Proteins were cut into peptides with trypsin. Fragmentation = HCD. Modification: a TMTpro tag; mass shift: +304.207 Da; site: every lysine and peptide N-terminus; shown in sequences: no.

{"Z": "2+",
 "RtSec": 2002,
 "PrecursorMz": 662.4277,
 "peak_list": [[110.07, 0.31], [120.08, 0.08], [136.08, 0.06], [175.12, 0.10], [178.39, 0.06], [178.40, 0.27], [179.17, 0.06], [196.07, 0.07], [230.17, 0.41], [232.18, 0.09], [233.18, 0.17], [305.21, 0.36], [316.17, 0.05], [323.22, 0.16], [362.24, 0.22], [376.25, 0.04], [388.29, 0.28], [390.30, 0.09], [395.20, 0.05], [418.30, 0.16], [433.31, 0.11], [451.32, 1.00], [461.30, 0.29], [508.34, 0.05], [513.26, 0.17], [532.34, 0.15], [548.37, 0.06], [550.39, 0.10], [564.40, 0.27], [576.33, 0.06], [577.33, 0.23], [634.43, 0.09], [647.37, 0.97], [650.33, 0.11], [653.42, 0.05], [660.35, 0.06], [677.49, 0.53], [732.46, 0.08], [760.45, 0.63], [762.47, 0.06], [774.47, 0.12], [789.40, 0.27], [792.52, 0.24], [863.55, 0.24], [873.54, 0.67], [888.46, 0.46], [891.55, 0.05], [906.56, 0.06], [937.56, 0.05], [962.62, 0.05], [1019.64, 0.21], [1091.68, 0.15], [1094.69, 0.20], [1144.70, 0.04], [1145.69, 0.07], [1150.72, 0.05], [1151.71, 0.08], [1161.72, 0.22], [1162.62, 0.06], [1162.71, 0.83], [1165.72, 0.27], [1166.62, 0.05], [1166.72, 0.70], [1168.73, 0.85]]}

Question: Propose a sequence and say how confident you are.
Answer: GVADLIK
Match confidence: 0.99

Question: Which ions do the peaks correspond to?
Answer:
305.21,whole tag
362.24,b1
433.31,a2
451.32,y1
461.30,b2
532.34,b3
564.40,y2
647.37,b4
653.42,parent-H2O++
677.49,y3
732.46,a5
760.45,b5
792.52,y4
863.55,y5
873.54,b6
962.62,y6

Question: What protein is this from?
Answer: tRNA(Thr) (cytosine(32)-N(3))-methyltransferase (ABP140, Q08641), residues 2 to 8.

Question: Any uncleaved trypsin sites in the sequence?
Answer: The peptide contains none.

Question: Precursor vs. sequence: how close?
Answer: Taking 662.4282 as the calculated m/z, the error equals -0.8 ppm.

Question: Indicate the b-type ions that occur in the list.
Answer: b1, b2, b3, b4, b5 and b6.